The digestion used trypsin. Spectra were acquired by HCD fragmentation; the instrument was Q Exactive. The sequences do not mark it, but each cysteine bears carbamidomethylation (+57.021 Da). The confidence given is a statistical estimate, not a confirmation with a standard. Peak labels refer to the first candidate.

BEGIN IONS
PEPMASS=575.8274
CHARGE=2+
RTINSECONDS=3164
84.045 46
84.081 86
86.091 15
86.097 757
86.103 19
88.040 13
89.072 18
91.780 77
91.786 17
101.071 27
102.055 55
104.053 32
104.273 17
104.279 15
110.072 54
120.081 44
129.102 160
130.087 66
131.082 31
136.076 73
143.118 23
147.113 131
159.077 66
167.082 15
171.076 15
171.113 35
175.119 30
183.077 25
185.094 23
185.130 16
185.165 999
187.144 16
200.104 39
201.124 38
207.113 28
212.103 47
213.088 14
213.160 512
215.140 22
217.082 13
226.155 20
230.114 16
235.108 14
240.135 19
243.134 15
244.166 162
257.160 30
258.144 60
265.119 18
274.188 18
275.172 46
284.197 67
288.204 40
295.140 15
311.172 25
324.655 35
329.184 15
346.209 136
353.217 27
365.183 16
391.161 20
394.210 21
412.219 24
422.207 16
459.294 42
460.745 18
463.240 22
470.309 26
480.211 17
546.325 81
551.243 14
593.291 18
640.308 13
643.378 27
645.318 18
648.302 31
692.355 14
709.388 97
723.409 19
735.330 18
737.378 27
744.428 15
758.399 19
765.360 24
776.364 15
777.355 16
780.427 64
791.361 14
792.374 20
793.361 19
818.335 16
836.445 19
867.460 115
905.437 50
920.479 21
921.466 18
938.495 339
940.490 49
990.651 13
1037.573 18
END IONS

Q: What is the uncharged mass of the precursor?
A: 1149.640 Da, from (m/z − 1.00728) × 2.

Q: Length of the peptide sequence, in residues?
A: Length: 11 residues.

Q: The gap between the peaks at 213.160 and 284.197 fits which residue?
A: It works out to 71.037, which fits alanine (A) (residue mass 71.037).

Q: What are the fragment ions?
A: 147.113: y1 +K, 275.172: y2 +Q, 346.209: y3 +A, 459.294: y4 +I, 546.325: y5 +S, 709.388: y6 +Y, 780.427: y7 +A, 867.460: y8 +S, 938.495: y9 +A, 1037.573: y10 +V, 213.160: b2 +LV, 284.197: b3 +A, 129.102: y1-H2O, 130.087: y1-NH3, 257.160: y2-H2O, 258.144: y2-NH3, 329.184: y3-NH3, 920.479: y9-H2O, 921.466: y9-NH3, 460.745: y9-H2O^2, 353.217: b4-H2O, 185.165: a2, 131.082: internal AS-CO, 143.118: internal VA-CO, 159.077: internal AS, 171.113: internal VA, 185.130: internal IA, 200.104: internal AQ, 201.124: internal SI, 207.113: internal AY-CO, 212.103: internal ASA-H2O, 230.114: internal ASA, 235.108: internal AY, 84.045: immonium Q-NH3, 84.081: immonium K-NH3, 86.097: immonium L/I, 101.071: immonium Q, 136.076: immonium Y

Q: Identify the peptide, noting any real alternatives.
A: {"LVASAYSIAQK": 0.99}